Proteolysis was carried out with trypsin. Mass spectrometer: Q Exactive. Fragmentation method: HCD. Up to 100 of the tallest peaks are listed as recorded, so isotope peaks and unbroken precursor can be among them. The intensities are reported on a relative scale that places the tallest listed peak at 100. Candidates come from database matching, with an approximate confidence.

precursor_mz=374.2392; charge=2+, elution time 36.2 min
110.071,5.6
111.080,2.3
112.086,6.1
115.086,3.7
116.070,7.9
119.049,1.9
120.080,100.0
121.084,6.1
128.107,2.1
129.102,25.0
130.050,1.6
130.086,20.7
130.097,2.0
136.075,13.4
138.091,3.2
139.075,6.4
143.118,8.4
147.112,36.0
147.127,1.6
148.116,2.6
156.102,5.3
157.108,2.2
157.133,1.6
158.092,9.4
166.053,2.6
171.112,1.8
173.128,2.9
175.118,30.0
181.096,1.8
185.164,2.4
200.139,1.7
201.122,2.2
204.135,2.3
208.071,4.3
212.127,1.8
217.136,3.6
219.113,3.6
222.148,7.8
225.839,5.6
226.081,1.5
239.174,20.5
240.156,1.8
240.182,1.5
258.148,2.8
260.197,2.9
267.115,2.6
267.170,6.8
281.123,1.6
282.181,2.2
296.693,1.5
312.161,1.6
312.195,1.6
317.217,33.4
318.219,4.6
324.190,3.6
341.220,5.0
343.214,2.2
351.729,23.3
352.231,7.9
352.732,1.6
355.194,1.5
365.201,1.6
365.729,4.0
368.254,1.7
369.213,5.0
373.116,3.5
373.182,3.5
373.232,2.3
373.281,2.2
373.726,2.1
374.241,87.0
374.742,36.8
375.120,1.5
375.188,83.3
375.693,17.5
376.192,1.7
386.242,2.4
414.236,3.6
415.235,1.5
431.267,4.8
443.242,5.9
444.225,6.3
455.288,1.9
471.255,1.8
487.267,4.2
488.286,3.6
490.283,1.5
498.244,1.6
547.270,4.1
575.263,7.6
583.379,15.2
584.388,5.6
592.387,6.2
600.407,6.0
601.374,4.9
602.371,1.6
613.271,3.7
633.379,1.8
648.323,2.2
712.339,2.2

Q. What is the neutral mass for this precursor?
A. In daltons, 746.464, from (m/z − 1.00728) × 2.

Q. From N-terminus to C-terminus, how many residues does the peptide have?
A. It contains 7 residues.

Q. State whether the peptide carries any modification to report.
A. None.

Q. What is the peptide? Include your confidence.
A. FLGIGLK, 85% / other, 15%

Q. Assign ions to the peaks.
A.
- y1, 147.112
- y2, 260.197
- y3, 317.217
- y6, 600.407
- b4, 431.267
- b5, 488.286
- b6, 601.374
- y1-H2O, 129.102
- y1-NH3, 130.086
- y6-NH3, 583.379
- p-NH3++, 365.729
- p++, 374.241
- internal LGIG, 341.220
- immonium F, 120.080
- immonium F M+1, 121.084
- y1 M+1, 148.116
- y3 M+1, 318.219
- p++ M+1, 374.742
- y6-NH3 M+1, 584.388

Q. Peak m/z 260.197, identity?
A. Ion: y2. m/z: 260.197. Corresponds to the last 2 residues (LK), charge 1+.

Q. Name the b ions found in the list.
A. b4, b5 and b6.

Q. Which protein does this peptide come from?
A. Importin subunit beta-1 (KPNB1, Q14974), residues 653 to 659.